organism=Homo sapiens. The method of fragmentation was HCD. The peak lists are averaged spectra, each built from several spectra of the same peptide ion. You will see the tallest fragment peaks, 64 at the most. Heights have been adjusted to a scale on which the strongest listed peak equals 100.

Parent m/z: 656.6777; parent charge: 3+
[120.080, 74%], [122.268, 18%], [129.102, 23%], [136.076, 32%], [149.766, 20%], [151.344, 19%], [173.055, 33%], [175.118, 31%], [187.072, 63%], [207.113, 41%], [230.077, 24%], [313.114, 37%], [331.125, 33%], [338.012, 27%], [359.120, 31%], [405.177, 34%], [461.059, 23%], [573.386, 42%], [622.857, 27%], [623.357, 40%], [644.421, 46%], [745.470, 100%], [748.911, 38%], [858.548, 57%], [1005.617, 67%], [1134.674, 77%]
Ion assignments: [(120.080, "imm(F)"), (173.055, "b2"), (175.118, "y1"), (187.072, "int. GE"), (230.077, "b3"), (331.125, "a4"), (359.120, "b4"), (405.177, "int. FQE"), (573.386, "y5"), (622.857, "y11-H2O 2+"), (623.357, "y11-NH3 2+"), (644.421, "y6"), (745.470, "y7"), (748.911, "y13 2+"), (858.548, "y8"), (1005.617, "y9"), (1134.674, "y10")]
First choice: GDGEISFQEFLTAAKKAR
Certainty: 99%
Mods: none
Formula: C87H138N24O28
Explained intensity: 77%
From protein: Calmodulin-like protein 5 (CALML5, Q9NZT1)
Position in protein: 60-77
Residues whose order the peaks leave open: G1-D2, S6-Q8, A14-A17